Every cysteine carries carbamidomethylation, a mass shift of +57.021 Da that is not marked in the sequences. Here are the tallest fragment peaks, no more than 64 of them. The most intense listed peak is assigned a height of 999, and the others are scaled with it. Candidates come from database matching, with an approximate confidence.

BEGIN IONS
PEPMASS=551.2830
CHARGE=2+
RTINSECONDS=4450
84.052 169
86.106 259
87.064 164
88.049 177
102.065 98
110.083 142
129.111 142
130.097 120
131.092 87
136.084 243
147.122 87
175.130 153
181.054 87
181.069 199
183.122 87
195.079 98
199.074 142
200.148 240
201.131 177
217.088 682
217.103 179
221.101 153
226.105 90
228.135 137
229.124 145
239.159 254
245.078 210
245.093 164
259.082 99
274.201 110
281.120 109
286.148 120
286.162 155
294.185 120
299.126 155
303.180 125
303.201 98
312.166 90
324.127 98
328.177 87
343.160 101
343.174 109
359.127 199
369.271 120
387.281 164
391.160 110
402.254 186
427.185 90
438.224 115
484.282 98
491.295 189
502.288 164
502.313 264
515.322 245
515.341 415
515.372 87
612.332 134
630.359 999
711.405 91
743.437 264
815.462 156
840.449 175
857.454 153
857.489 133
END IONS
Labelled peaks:
* 245.078 = b2
* 286.148 = y2-NH3
* 303.180 = y2
* 359.127 = b3
* 402.254 = y3
* 515.322 = y4
* 630.359 = y5
* 743.437 = y6
* 840.449 = y7-NH3
* 857.489 = y7
Peptide matches:
1. DENIDIVRQ - 0.99
Modified residues: none | Monoisotopic mass: 1100.5462 Da | Matched intensity: 24% | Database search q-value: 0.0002 | From protein: Outer-membrane lipoprotein carrier protein (lolA, O25474) | Location: 176-184 | Taxon: Helicobacter pylori | Measured neutral mass: 1100.551 Da

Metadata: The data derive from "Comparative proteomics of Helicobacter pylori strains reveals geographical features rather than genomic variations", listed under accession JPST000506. Sample conditions: organism: Helicobacter pylori. Protease for the digest: trypsin.